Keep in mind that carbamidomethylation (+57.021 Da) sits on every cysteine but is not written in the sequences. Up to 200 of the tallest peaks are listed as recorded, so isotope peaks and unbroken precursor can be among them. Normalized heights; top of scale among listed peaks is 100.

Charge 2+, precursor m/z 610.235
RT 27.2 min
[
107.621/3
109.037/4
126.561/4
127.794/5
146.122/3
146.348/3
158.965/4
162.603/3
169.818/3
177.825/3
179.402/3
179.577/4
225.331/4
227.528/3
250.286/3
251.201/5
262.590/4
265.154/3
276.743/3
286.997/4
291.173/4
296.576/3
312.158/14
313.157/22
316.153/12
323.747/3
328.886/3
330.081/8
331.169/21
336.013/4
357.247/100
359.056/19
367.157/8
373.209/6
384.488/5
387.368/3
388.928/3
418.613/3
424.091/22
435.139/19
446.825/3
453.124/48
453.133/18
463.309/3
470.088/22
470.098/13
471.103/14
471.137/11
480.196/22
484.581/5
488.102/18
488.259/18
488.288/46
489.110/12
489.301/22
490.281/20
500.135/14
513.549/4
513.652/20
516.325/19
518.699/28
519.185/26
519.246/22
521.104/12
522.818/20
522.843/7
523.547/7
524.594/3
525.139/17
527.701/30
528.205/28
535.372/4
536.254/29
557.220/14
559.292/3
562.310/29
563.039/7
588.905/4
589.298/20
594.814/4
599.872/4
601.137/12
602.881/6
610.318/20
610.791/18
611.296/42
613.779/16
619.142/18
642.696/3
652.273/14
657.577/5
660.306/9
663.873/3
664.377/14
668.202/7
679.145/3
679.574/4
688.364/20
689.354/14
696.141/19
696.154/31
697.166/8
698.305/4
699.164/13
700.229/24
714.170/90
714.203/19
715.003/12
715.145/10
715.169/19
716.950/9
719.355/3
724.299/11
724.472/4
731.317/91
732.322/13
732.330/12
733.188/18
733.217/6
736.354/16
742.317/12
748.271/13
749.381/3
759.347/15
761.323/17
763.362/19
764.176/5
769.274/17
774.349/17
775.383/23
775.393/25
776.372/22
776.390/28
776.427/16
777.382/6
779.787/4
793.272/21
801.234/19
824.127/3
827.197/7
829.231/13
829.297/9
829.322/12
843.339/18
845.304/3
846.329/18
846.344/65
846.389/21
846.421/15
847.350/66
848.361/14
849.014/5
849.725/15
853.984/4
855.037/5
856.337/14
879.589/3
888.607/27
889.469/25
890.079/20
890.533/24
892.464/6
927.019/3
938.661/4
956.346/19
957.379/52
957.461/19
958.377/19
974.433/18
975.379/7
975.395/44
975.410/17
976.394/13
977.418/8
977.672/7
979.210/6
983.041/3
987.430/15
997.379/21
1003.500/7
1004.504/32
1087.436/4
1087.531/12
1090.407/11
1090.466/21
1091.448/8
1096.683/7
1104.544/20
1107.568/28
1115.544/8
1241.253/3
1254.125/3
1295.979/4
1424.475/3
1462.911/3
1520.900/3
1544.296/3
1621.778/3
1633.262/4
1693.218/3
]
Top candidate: EDEDY[+79.9663]MPIK - near certain, 99%
Calculated monoisotopic mass: 1218.4516 Da
Intensity explained: 23%
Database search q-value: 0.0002
Protein match: Peptidyl-prolyl cis-trans isomerase-like 4 (PPIL4, Q8WUA2)
Species: Homo sapiens
Measured neutral mass: 1218.455 Da
Residues whose order the peaks leave open: P7-K9
Matched peaks: y3 at 357.25; y4 at 488.29; y5 at 731.32; y6 at 846.34; y7 at 975.40; y8 at 1090.41; y6-17 at 829.32; y7-18 at 957.38; b4-18 at 471.14; b5-18 at 714.17; int. EDY[+79.9663] at 488.10; int. EDY[+79.9663]M at 619.14; y5 13C at 732.32; y6 13C at 847.35; y7-18 13C at 958.38; y7 13C at 976.39

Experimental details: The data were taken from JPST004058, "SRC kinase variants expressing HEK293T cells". Material from Homo sapiens was analysed. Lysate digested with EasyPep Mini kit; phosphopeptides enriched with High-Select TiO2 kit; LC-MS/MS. Conditions of this sample: strain: HEK293T; material: cell lysate; extract: TiO2 phosphopeptide enrichment. Digestion was done with trypsin.